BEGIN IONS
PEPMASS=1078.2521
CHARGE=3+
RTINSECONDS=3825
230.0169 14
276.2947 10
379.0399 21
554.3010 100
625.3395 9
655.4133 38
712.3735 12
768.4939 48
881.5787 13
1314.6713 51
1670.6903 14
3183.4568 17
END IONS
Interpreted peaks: y5 (554.3010), y6 (625.3395), b6 (655.4133), y7 (712.3735), b7 (768.4939), b8 (881.5787), y13 (1314.6713)
Proposed peptide: LPAFLLLLPQAATSPAENAPAFSSLSAPPANR (tentative)
Observed mass: 3231.734 Da

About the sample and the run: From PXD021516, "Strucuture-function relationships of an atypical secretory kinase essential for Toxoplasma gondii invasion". Material from Toxoplasma gondii GT1 was analysed. Toxoplasma gondii tachyzoites with the rhoptry kinase RON13 knocked down were compared with parental parasites. RON4 was immunoprecipitated and analysed by mass spectrometry to study the RON complex. The study aims to show how RON13 affects phosphorylation and invasion. Digestion enzyme: trypsin. Source instrument: Q Exactive Plus.